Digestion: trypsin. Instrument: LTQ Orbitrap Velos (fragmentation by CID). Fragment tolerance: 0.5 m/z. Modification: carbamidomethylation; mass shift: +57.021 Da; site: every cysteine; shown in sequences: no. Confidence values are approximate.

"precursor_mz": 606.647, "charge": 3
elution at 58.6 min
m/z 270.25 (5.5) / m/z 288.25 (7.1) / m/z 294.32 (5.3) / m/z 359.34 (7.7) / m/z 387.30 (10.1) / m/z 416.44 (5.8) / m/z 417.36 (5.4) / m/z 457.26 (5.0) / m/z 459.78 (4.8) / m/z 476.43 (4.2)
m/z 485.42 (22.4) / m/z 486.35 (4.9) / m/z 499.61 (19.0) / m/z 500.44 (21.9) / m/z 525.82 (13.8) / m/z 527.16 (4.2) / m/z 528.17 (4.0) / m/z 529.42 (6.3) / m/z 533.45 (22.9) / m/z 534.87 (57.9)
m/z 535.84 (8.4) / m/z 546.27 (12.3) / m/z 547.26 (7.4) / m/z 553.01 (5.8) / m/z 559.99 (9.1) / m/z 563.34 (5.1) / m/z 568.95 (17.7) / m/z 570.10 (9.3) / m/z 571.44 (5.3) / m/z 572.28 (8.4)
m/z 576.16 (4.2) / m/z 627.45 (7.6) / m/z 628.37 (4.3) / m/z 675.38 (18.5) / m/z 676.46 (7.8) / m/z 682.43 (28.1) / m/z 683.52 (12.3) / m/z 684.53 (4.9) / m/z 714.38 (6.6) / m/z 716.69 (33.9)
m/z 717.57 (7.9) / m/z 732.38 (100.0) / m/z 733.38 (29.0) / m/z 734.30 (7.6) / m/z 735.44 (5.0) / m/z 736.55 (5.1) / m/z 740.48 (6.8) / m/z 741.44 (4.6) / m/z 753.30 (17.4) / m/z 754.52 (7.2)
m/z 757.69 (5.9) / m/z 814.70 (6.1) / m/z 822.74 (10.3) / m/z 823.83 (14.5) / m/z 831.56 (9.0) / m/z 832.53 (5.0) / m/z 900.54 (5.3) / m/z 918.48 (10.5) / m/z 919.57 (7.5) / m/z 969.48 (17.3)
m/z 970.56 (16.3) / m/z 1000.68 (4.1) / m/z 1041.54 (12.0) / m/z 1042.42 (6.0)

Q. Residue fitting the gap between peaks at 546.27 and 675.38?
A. A residue mass of 129.04, that of glutamate (E), matches the observed gap of 129.11.

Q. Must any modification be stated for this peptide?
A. No reportable modification.

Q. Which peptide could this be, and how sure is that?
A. ATDVPVVAFSVGEEELR
How sure: almost certain

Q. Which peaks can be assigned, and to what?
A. 546.27 = y4+, 675.38 = y5+ +E, 732.38 = y6+ +G, 831.56 = y7+ +V, 918.48 = y8+ +S, 459.78 = y8++, 533.45 = y9++ +F, 568.95 = y10++ +A, 716.69 = y13++ +PVV, 823.83 = y15++ +DV, 387.30 = b4+, 682.43 = b7+ +PVV, 900.54 = b9+ +AF, 572.28 = b12++ +SVG, 822.74 = b16++, 714.38 = y6-H2O+, 559.99 = y10-H2O++, 485.42 = b10-H2O++, 534.87 = b11-H2O++, 563.34 = b12-H2O++, 676.46 = y5+ iso1, 683.52 = b7+ iso1, 733.38 = y6+ iso1, 832.53 = y7+ iso1, 919.57 = y8+ iso1